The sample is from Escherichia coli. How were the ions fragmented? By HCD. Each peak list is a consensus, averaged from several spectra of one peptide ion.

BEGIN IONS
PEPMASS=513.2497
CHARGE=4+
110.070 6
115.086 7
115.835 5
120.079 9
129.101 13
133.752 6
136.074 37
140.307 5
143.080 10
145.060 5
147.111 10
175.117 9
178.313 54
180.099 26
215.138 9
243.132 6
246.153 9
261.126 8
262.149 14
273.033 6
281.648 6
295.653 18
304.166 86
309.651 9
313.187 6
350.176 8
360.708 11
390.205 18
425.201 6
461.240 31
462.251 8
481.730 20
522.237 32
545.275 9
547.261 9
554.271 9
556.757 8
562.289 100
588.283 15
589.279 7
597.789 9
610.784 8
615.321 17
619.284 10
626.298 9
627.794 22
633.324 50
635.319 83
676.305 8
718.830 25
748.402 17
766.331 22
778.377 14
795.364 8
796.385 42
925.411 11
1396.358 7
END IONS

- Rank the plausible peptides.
  * AANHQIIGSSQM[Oxidation]YATAQSR [0.99]

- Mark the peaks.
  562.29 y5 | 635.32 b6 | 633.32 y6 | 796.39 y7 | 136.07 Y immonium | 522.24 b5 | 461.24 y4 | 627.79 b12 2+ | 481.73 b10-NH3 2+ | 390.21 y3 | 748.40 b7 | 615.32 y6-H2O | 262.15 y2 | 778.38 y7-H2O | 925.41 y8-H2O | 143.08 b2 | 619.28 b12-NH3 2+ | 554.27 b11 2+ | 175.12 y1 | 309.65 b6-NH3 2+ | 462.25 y4 isotope | 795.36 b15 2+ | 115.09 a2 | 281.65 y5 2+ | 110.07 H immonium | 145.06 int GS